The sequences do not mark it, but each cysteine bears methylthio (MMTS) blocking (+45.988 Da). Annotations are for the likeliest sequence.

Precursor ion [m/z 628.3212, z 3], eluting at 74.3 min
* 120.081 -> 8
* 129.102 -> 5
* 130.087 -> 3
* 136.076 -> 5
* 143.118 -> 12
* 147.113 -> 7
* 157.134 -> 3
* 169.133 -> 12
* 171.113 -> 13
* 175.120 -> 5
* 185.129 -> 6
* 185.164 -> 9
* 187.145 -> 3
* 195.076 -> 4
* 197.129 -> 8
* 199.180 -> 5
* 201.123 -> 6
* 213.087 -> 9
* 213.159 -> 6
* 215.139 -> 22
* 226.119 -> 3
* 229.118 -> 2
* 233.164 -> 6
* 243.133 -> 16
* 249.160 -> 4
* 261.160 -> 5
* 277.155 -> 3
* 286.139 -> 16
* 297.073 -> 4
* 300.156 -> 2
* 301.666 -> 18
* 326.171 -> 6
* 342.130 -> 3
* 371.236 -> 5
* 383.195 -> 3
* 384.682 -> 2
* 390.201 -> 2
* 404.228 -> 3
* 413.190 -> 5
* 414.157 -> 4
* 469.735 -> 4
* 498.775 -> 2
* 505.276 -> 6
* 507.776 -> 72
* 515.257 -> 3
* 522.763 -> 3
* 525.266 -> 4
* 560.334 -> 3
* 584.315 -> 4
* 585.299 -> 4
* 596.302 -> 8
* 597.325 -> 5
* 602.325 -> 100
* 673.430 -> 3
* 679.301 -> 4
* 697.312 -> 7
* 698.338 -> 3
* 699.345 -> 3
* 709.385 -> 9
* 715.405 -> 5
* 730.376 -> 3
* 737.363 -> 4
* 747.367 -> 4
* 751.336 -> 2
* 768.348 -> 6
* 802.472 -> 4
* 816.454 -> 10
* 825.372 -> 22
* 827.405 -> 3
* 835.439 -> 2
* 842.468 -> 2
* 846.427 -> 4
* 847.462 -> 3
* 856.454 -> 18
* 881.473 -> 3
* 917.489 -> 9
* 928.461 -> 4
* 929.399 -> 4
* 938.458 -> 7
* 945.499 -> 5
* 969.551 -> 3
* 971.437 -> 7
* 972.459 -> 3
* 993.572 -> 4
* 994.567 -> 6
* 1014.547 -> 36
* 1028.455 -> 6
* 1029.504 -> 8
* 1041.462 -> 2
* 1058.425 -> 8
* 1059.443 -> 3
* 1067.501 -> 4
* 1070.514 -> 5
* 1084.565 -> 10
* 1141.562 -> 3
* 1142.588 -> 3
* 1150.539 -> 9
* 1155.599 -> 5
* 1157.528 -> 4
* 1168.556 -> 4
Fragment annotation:
175.120,y1
195.076,b2-NH3
300.156,int GLE
301.666,y6++
404.228,y4
414.157,b4
505.276,y5
584.315,y6-H2O
585.299,y6-NH3
602.325,y6
679.301,b7-H2O
697.312,b7
715.405,y7
751.336,b8-NH3
768.348,b8
816.454,y8
825.372,b9
928.461,y9-NH3
938.458,b10
945.499,y9
1067.501,b11
1150.539,b12-H2O
1168.556,b12
Candidates, best first: {"NPSDPSVAGLETIPTATGR": "firm, 98%"}
Error: -0.8 ppm | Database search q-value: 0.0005 | Protein: Delta(14)-sterol reductase TM7SF2 (Tm7sf2, A6HZC6) | Organism: Rattus norvegicus | Precursor neutral mass: 1881.942 Da | Residues whose order the peaks leave open: N1-D4, P5-V7, A16-G18
Another precursor seems to contribute: VADIFLASQYK (2+), giving y1 147.113, b2 171.113, b3 286.139, y4 525.266, y5 596.302, y6 709.385, y7 856.454, y9 1084.565, y10 1155.599

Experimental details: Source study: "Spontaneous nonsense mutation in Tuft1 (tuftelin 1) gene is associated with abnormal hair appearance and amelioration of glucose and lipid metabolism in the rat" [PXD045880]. The sample derives from Rattus norvegicus. Sample details: strain: BXH6 recombinant inbred; material: liver; genotype: Tuft1 nonsense mutant. Digest: trypsin. MS2 spectra: HCD, acquired on Orbitrap Exploris 480.